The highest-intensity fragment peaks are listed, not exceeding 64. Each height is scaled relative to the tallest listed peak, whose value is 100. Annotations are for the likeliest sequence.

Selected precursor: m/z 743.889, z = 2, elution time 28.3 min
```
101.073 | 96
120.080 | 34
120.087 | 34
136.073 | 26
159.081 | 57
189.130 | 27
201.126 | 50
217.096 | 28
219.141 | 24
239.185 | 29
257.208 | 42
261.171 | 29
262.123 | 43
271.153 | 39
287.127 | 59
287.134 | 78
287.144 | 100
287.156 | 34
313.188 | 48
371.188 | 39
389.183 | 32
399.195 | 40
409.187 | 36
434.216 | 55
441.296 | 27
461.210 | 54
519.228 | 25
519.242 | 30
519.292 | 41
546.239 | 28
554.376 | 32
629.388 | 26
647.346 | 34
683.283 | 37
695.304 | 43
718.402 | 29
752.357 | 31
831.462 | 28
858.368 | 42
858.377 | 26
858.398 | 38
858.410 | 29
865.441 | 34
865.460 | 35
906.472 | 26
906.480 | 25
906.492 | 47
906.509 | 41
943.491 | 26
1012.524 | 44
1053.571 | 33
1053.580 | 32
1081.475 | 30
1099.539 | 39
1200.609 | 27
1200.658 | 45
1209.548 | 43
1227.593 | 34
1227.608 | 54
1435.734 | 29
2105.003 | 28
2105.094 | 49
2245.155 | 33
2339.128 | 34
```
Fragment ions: 287.134 [b3]; 1227.608 [b10]; 1200.658 [y10]; 695.304 [b6]; 906.509 [y8]; 371.188 [y4-NH3]; 1099.539 [b9]; 120.080 [imm. F]; 1053.571 [y9]; 136.073 [imm. Y]; 629.388 [y6]; 858.377 [b7]
Proposed peptides:
- SAQFFNYKIQALG: very high
Calculated monoisotopic mass: 1485.7616 Da; Bond coverage: 7 of 12

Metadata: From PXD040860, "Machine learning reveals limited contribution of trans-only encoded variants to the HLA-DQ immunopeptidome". Sample: Homo sapiens. Sample details: run type: fraction series; strain: IHW09072; material: HLA-homozygous B lymphoblastoid cells; medium: RPMI with 15% fetal bovine serum and sodium pyruvate; extract: HLA-DQ-bound peptides (SPVL3 antibody affinity eluate); fraction: RP-HPLC fraction 23. Was there a digestion step? No, the peptides were measured without protease treatment. The peptides were measured on TripleTOF 5600.